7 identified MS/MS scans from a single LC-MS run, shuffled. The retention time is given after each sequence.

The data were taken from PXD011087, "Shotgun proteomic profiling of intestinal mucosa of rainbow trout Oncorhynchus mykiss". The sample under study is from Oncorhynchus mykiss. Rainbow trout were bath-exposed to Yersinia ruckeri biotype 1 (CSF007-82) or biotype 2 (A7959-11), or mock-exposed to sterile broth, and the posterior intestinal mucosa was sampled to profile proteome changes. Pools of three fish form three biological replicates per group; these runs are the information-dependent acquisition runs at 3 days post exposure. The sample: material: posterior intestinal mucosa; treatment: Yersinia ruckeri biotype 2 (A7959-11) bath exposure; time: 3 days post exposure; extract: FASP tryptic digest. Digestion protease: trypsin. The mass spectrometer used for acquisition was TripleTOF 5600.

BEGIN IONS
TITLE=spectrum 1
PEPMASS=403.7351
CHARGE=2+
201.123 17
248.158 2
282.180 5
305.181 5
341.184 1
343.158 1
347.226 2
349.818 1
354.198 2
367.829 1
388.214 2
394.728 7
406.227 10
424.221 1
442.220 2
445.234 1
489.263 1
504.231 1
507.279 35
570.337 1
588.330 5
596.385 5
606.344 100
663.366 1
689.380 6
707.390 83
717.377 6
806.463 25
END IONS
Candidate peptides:
1) VTVTTGTK | 99%
Matched peaks: b2 (201.123), y2 (248.158), b3-H2O (282.180), y3 (305.181), y7++ (354.198), y4-H2O (388.214), precursor-H2O++ (394.728), y4 (406.227), y5-H2O (489.263), y5 (507.279), y6-H2O (588.330), y6 (606.344), y7-H2O (689.380), y7 (707.390), precursor (806.463)
Elution time: 14.9 minutes

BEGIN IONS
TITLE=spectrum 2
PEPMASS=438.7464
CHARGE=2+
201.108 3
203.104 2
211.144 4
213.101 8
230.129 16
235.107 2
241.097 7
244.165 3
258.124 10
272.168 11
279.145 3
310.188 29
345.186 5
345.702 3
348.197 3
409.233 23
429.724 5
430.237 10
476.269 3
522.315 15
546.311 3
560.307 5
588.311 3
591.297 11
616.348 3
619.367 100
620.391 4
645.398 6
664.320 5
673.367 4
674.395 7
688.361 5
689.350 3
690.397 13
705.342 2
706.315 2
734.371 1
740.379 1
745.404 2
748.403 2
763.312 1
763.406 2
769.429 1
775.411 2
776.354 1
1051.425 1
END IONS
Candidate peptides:
1) WAPLHPR | 99%
Matched peaks: internal PL (211.144), a2 (230.129), b2 (258.124), y2 (272.168), y5++ (310.188), y6++ (345.702), y3 (409.233), precursor-NH3++ (430.237), y4 (522.315), y5 (619.367), y6-NH3 (673.367), y6 (690.397)
Elution time: 32.2 minutes

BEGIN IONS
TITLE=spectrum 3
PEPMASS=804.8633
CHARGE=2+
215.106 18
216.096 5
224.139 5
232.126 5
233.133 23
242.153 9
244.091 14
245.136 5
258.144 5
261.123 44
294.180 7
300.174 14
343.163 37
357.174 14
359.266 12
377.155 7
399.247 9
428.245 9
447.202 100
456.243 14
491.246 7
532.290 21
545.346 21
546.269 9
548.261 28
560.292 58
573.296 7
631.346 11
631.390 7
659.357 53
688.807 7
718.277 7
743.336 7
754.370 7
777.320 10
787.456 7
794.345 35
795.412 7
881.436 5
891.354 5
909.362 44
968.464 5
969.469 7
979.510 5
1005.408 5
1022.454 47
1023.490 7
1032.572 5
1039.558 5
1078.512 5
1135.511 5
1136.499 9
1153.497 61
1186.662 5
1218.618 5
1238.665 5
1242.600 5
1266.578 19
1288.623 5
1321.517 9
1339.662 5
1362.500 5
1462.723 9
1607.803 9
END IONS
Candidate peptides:
1) VDQLMLDMDGTENK | 99%
Matched peaks: b2 (215.106), b3 (343.163), b4 (456.243), y4 (491.246), y5 (548.261), y12-H2O++ (688.807), y7-NH3 (777.320), y7 (794.345), y8-H2O (891.354), y8 (909.362), y9-NH3 (1005.408), y9 (1022.454), y10 (1153.497), y11 (1266.578)
Elution time: 53.6 minutes

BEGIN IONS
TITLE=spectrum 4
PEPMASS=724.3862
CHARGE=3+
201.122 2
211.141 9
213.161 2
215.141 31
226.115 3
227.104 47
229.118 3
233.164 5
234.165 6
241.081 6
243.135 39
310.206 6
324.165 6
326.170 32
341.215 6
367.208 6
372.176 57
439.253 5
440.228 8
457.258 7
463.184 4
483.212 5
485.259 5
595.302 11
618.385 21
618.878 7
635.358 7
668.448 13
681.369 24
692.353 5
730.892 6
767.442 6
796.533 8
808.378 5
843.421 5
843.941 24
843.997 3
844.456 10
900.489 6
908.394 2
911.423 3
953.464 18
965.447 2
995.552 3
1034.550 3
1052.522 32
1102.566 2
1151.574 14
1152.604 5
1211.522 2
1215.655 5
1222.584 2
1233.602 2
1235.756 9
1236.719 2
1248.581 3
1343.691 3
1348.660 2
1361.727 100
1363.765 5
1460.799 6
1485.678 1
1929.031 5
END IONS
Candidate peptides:
1) IEEIPEVPLVVDDKVEGYK | 99%
Matched peaks: internal EV-CO (201.122), internal IP (211.141), internal LV (213.161), a2 (215.141), internal PE (227.104), internal EV (229.118), b2 (243.135), internal PEV (326.170), b3 (372.176), internal IPEV (439.253), b4 (485.259), y5 (595.302), y12++ (681.369), y13++ (730.892), y15++ (843.941), y16++ (900.489), y8 (953.464), y9 (1052.522), y10 (1151.574), y12 (1361.727), y13 (1460.799), y17 (1929.031)
Elution time: 66.0 minutes

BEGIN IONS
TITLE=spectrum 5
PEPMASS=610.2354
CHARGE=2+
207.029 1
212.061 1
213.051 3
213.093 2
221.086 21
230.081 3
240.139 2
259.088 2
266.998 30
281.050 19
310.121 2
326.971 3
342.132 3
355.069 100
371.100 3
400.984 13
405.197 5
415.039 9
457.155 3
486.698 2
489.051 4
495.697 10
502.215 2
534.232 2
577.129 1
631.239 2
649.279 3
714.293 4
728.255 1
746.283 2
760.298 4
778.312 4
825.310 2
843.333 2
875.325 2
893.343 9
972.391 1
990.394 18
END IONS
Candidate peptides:
1) DNPDEDEKEE | 99%
Matched peaks: b2-NH3 (213.051), b2 (230.081), y2-H2O (259.088), internal PDE (342.132), y3 (405.197), internal PDED (457.155), y8-H2O++ (486.698), y8++ (495.697), internal EDEK (502.215), y4 (534.232), y5 (649.279), internal PDEDEK (714.293), y6-H2O (760.298), y6 (778.312), y7-H2O (875.325), y7 (893.343), y8-H2O (972.391), y8 (990.394)
Elution time: 11.8 minutes

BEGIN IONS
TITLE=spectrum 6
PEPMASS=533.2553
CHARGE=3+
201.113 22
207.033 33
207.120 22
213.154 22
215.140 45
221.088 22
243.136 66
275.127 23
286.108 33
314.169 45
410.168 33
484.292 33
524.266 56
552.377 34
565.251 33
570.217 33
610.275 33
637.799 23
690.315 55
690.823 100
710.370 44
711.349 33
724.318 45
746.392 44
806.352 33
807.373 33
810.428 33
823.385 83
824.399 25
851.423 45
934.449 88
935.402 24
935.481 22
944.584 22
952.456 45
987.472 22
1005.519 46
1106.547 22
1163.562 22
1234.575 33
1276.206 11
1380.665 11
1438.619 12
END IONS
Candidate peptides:
1) AFSEGTASTFDHSLK | 99%
Matched peaks: y4 (484.292), y12-H2O++ (637.799), y13++ (690.315), y6 (746.392), y8 (934.449), y9-H2O (987.472), y9 (1005.519), y10 (1106.547), y11 (1163.562)
Elution time: 43.2 minutes

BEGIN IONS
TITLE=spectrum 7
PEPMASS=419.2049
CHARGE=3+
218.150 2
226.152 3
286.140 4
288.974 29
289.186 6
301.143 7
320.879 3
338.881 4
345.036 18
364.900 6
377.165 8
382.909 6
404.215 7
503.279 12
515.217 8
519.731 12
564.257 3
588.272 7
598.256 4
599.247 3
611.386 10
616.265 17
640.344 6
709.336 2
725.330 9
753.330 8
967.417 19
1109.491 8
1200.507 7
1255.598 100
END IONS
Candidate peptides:
1) RDENTHVDAAK | 99%
Matched peaks: y2 (218.150), internal VDA (286.140), y3 (289.186), b6++ (377.165), y4 (404.215), y5 (503.279), b4 (515.217), b9++ (519.731), a5 (588.272), b5-H2O (598.256), b5 (616.265), y6 (640.344), a6 (725.330), b6 (753.330), b8 (967.417), b10 (1109.491), precursor (1255.598)
Elution time: 7.7 minutes